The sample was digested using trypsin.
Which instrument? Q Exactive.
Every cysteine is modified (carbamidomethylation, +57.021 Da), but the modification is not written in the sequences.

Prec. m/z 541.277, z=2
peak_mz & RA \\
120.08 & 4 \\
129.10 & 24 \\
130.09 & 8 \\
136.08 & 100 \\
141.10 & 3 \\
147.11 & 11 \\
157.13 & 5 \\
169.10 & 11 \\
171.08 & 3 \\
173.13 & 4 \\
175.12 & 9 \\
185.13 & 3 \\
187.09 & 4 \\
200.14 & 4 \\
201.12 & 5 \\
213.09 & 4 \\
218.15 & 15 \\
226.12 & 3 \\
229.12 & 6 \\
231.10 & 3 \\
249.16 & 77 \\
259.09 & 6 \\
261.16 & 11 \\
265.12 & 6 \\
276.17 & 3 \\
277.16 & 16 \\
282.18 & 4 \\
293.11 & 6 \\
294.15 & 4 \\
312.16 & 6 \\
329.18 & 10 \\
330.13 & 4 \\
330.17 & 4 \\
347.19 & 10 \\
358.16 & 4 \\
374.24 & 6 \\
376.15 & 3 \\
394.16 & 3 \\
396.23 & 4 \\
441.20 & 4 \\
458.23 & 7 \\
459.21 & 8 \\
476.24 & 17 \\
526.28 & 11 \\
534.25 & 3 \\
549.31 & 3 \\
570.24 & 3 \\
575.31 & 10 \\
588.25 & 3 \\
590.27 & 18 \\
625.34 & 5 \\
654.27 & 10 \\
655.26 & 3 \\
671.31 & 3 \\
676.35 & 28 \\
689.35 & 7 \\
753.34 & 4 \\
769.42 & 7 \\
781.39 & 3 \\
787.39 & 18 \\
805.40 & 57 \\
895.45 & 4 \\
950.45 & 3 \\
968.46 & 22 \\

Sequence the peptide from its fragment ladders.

For precursor m/z 541.277 and charge 2+: neutral mass 1080.539 Da.

Here is the y series, read from the C-terminus and starting from water plus a proton (19.018):
y1 147.11: +128.09 = K
y2 218.15: +71.04 = A
y3 347.19: +129.04 = E
y4 476.24: +129.05 = E
y5 575.31: +99.07 = V
y6 676.35: +101.04 = T
y7 805.40: +129.05 = E
y8 968.46: +163.06 = Y
Beyond the last y ion, up to the whole peptide (MH+): 113.09 = L/I

The matched peptide is LYETVEEAK, calculated mass 1080.534 Da. The steps do not tell L from I, so the letters chosen there are not shown by the ladders.

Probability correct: 99%
Explained peaks: 147.11 [y1 +K], 218.15 [y2 +A], 347.19 [y3 +E], 476.24 [y4 +E], 575.31 [y5 +V], 676.35 [y6 +T], 805.40 [y7 +E], 968.46 [y8 +Y], 277.16 [b2 +LY], 129.10 [y1-H2O], 130.09 [y1-NH3], 200.14 [y2-H2O], 201.12 [y2-NH3], 329.18 [y3-H2O], 330.17 [y3-NH3], 458.23 [y4-H2O], 459.21 [y4-NH3], 787.39 [y7-H2O], 950.45 [y8-H2O], 249.16 [a2], 213.09 [int ET-H2O], 229.12 [int VE], 231.10 [int ET], 259.09 [int EE], 265.12 [int YE-CO], 293.11 [int YE], 330.13 [int EEA], 358.16 [int VEE], 376.15 [int YET-H2O], 394.16 [int YET], 136.08 [Imm-Y]